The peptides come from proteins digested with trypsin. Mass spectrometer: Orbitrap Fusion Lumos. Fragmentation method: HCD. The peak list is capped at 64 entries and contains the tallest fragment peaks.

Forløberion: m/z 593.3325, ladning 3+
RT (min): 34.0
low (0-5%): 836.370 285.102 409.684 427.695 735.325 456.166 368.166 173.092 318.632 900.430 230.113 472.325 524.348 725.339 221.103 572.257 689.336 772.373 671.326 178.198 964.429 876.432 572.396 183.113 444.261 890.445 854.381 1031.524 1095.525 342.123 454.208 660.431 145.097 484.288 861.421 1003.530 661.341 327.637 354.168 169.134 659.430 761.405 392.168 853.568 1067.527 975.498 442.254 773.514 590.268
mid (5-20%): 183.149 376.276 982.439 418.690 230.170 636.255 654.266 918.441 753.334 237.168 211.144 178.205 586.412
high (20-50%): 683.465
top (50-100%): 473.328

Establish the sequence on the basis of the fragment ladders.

The precursor ion at m/z 593.3325 carries charge 3+, so its neutral mass is 1776.976 Da.

y series, read from the C-terminus, beginning at water plus a proton (19.018):
y1 376.276: +357.258 = K(+229.16)
y2 473.328: +97.052 = P
y3 586.412: +113.084 = L/I
y4 683.465: +97.053 = P
y6 853.568: +170.103 = a gap (could be A + V, or G + L/I, in either order)
Gap between the last y ion and the whole peptide (MH+): 924.41 = a stretch that the mass alone does not identify

The b ladder begins at 1.007 (a proton) and is read from the N-terminus:
b2 285.102: +284.095 = a gap (could be H + M(+15.99), in either order)
b3 342.123: +57.021 = G
b ion 456.166: +114.043 = perhaps N, or G + G
b ion 654.266: +198.100 = a gap (could be P + T, in either order)
b ion 753.334: +99.068 = V
b ion 854.381: +101.047 = T
b ion 982.439: +128.058 = a gap (could be Q, or A + G, in either order)
b ion 1095.525: +113.086 = L/I

The complement of y 853.568 lies 71.04 from b 854.381: A
The complement of y 853.568 lies 57.02 from b 982.439: G

That gives (284.095 Da)G(114.043 Da)(198.100 Da)VTAGLPLPK(+229.16); these steps do not settle the rest. L stands for leucine or isoleucine, which have the same mass.

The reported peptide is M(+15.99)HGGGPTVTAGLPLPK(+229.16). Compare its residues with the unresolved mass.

284.095: M(+15.99)H, 284.094 by calculation
114.043: GG, 114.043 by calculation
198.100: PT, 198.100 by calculation
The peptide's calculated mass is 1776.976 Da.

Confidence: probable, 90%
Competing matches: MH(+15.99)GGGPTVTAGLPLPK(+229.16) (unlikely, 5%)
Peak annotations (best match): 145.097 TA-CO internal, 173.092 TA internal, 183.149 LP-CO internal, 211.144 LP internal, 221.103 b2-CH4SO, 230.113 TAG internal, 230.170 tag ion, 237.168 y2²⁺, 285.102 b2, 318.632 b7-H2O²⁺, 327.637 b7²⁺, 342.123 b3, 368.166 b8-H2O²⁺, 376.276 y1, 392.168 b5-CH4SO, 418.690 b9-H2O²⁺, 427.695 b9²⁺, 454.208 b10-H2O²⁺, 456.166 b5, 473.328 y2, 586.412 y3, 590.268 b7-CH4SO, 636.255 b7-H2O, 654.266 b7, 683.465 y4, 689.336 b8-CH4SO, 725.339 a8, 735.325 b8-H2O, 753.334 b8, 836.370 b9-H2O, 853.568 y6, 854.381 b9, 861.421 b10-CH4SO, 918.441 b11-CH4SO, 964.429 b11-H2O, 982.439 b11, 1031.524 b12-CH4SO, 1067.527 a12, 1095.525 b12